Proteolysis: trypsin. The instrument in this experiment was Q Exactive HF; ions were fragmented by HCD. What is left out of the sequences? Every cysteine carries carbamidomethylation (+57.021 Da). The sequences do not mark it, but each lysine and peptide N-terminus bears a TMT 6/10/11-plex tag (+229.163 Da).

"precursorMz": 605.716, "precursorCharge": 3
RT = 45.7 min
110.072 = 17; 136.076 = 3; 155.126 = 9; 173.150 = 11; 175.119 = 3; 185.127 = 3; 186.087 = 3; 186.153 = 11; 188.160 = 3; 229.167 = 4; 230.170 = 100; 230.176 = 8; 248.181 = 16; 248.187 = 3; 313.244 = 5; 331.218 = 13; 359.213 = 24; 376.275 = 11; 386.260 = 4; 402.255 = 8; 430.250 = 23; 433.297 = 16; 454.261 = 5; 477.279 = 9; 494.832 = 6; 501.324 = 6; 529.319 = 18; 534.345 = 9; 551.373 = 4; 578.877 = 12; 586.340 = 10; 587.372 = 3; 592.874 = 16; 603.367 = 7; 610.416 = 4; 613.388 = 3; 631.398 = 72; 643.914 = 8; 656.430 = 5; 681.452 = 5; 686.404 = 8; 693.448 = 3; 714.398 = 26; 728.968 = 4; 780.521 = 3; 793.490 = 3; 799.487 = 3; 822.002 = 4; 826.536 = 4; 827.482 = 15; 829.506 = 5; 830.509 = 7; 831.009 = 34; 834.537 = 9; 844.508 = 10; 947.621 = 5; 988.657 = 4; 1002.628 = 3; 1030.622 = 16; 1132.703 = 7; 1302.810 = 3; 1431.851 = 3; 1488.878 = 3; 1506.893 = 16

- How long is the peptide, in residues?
  A total of 11 residues.

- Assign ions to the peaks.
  [(376.275, "y(1) +K"), (433.297, "y(2) +G"), (534.345, "y(3) +T"), (631.398, "y(4) +P"), (988.657, "y(5) +K"), (494.832, "y(5)^2"), (551.373, "y(6)^2 +L"), (643.914, "y(8)^2 +GQ"), (693.448, "y(9)^2 +V"), (728.968, "y(10)^2 +A"), (359.213, "b(1) +E"), (430.250, "b(2) +A"), (529.319, "b(3) +V"), (586.340, "b(4) +G"), (714.398, "b(5) +Q"), (827.482, "b(6) +L"), (592.874, "b(7)^2 +K"), (613.388, "y(4)-18"), (331.218, "a(1)"), (402.255, "a(2)"), (501.324, "a(3)"), (686.404, "a(5)"), (799.487, "a(6)"), (186.087, "internal GQ"), (656.430, "internal GQLK"), (230.170, "intact tag")]

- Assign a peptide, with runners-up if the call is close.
  EAVGQLKPTGK (confident)